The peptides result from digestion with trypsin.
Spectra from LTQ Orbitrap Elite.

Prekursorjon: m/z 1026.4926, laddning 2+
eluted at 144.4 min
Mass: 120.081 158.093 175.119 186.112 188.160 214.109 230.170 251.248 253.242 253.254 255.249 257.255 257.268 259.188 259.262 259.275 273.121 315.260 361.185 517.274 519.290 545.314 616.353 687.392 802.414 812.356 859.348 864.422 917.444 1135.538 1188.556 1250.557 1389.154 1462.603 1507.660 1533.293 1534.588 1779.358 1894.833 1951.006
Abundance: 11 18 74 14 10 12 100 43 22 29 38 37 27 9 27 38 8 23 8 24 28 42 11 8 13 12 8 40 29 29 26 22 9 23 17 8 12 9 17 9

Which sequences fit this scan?
(+229.16)-ISDAADDVGDFAEGVADR (prob. 0.99)

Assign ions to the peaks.
175.119 = y1, 361.185 = y3, 517.274 = y5, 864.422 = y8, 1135.538 = y11, 1250.557 = y12, 1507.660 = y15, 545.314 = b3, 616.353 = b4, 687.392 = b5, 802.414 = b6, 917.444 = b7, 1188.556 = b10, 158.093 = y1-NH3, 273.121 = y2-NH3, 315.260 = a1, 120.081 = imm. F, 230.170 = intact tag

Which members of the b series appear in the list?
b3, b4, b5, b6, b7 and b10.

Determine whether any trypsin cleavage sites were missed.
None were missed.